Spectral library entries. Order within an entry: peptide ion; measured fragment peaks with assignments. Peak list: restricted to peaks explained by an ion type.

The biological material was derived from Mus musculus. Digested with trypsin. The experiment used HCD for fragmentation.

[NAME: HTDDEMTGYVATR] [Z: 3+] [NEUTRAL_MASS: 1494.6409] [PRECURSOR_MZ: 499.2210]
│ Mass │ rel. int. (%) │ ion │
│ 104.053 │ 25 │ Imm-M │
│ 110.072 │ 43 │ Imm-H │
│ 136.076 │ 100 │ Imm-Y │
│ 175.119 │ 62 │ y1 │
│ 239.112 │ 13 │ b2 │
│ 347.203 │ 47 │ y3 │
│ 446.271 │ 51 │ y4 │
│ 469.168 │ 14 │ b4 │
│ 598.210 │ 51 │ b5 │
│ 609.335 │ 21 │ y5 │
│ 666.358 │ 48 │ y6 │
│ 729.247 │ 17 │ b6 │
Probability correct: 99%

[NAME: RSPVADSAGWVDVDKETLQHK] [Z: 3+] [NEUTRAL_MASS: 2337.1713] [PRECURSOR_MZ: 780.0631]
│ Mass │ rel. int. (%) │ ion │
│ 284.171 │ 33 │ y2 │
│ 606.818 │ 17 │ y10^2 │
│ 626.334 │ 26 │ b6 │
│ 656.342 │ 19 │ y11^2 │
│ 713.361 │ 17 │ b7 │
│ 749.374 │ 18 │ y12^2 │
│ 755.403 │ 25 │ y6 │
│ 774.055 │ 26 │ prec-H2O^3 │
│ 784.389 │ 25 │ b8 │
│ 841.414 │ 100 │ b9 │
│ 856.919 │ 18 │ b16^2 │
│ 907.441 │ 17 │ b17^2 │
│ 998.533 │ 38 │ y8 │
│ 1027.494 │ 53 │ b10 │
│ 1126.558 │ 18 │ b11 │
│ 1212.621 │ 38 │ y10 │
│ 1241.594 │ 28 │ b12 │
│ 1311.686 │ 20 │ y11 │
│ 1455.697 │ 22 │ b14 │
Probability correct: 99%